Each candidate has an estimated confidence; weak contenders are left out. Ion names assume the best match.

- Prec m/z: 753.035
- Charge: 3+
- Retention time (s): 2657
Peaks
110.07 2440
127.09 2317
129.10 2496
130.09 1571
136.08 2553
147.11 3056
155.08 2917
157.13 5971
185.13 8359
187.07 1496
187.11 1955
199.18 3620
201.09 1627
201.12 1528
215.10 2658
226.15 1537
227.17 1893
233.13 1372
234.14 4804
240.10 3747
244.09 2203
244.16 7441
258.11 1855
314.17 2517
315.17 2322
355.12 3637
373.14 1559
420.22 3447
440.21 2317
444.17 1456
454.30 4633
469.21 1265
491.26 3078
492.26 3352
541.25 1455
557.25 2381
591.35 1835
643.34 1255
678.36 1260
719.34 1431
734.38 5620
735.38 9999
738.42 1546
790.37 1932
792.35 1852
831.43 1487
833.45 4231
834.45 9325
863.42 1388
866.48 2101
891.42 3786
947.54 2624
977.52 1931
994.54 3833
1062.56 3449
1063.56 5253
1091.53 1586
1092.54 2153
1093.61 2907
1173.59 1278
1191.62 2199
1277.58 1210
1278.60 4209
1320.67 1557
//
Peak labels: y1+ +K at 147.11, y2+ +P at 244.16, y4+ +PL at 454.30, y5+ +H at 591.35, y6+ +F at 738.42, y7+ +Q at 866.48, y8+ +Q at 994.54, y9+ +V at 1093.61, y15++ at 863.42, b2+ +VD at 215.10, y1-H2O+ at 129.10, y1-NH3+ at 130.09, y2-H2O+ at 226.15, y8-NH3+ at 977.52, y15-CH4SO++ at 831.43, a2+ at 187.11, internal GEEG at 373.14, internal QQFH at 541.25, imm. H at 110.07, imm. Y at 136.08
Best hit: VDGPYGEEGM[+15.9949]IVQQFHPLPK (99%)
Modified residues: oxidation on M10; Calculated monoisotopic mass: 2256.0885 Da; Share of listed intensity explained: 27%; Cleavages seen: 10 of 19; Observed mass: 2256.083 Da

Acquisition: The digest was prepared with trypsin. Note that the data were acquired on Q Exactive with HCD fragmentation.